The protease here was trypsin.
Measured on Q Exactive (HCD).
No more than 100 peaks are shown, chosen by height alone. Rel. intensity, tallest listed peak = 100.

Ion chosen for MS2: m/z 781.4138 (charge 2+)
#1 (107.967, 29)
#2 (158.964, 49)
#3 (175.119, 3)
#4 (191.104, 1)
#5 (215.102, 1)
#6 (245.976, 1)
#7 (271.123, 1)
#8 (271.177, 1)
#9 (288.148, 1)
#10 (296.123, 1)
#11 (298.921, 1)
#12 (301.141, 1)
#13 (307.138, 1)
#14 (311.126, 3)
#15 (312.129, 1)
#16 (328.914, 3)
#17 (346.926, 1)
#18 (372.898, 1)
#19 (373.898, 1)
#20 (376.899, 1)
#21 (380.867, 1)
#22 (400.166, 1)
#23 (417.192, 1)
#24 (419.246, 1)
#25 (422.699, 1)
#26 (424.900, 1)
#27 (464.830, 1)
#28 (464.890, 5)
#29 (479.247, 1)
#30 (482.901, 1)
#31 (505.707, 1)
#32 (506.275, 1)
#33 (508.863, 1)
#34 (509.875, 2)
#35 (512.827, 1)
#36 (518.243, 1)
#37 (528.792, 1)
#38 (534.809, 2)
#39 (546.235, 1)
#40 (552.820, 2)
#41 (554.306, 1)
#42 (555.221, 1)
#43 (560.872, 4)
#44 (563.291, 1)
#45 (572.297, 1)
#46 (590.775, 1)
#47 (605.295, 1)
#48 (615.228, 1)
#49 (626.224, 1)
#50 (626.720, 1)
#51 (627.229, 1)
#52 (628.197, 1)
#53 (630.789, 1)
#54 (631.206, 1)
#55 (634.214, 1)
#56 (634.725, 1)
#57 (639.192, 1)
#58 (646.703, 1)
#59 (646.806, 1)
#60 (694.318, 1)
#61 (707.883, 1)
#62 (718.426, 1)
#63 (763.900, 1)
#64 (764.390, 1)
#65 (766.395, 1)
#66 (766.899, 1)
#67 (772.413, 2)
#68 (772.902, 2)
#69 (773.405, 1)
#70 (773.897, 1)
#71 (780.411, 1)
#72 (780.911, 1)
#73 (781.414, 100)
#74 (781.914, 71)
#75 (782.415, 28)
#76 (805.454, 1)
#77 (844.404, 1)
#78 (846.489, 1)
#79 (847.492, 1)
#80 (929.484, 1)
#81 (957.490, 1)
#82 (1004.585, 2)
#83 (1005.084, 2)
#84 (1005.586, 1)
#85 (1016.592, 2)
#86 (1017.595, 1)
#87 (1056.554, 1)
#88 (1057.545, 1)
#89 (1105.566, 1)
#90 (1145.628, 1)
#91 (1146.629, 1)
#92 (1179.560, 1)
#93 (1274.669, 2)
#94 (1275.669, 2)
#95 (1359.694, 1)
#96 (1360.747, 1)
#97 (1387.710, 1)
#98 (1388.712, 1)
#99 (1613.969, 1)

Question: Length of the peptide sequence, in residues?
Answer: 13 amino acid residues.

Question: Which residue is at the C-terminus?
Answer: Arginine (R).

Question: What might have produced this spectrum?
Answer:
1. MREEGLQLVSMIR [0.99]

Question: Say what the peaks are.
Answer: 781.414 = precursor^2, 781.914 = precursor^2 iso1, 782.415 = precursor^2 iso2, 175.119 = y1, 1274.669 = y11, 1016.592 = y9, 1275.669 = y11 iso1, 772.902 = precursor-NH3^2, 772.413 = precursor-H2O^2, 271.123 = b2-NH3, 546.235 = b4, 1387.710 = b12, 1056.554 = b9, 1017.595 = y9 iso1, 773.405 = precursor-NH3^2 iso1, 846.489 = y7, 288.148 = b2, 1145.628 = y10, 1388.712 = b12 iso1, 271.177 = y2-NH3, 844.404 = b7, 1146.629 = y10 iso1, 563.291 = b10-H2O^2, 847.492 = y7 iso1, 506.275 = y4, 957.490 = b8, 718.426 = y6, 572.297 = b10^2, 400.166 = b3-NH3, 929.484 = a8, 479.247 = b8^2, 518.243 = a4, 417.192 = b3, 419.246 = y3, 422.699 = b7^2

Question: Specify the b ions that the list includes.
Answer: b2, b3, b4, b7, b8, b9, b10 and b12.

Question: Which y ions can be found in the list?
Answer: y1, y3, y4, y6, y7, y9, y10 and y11.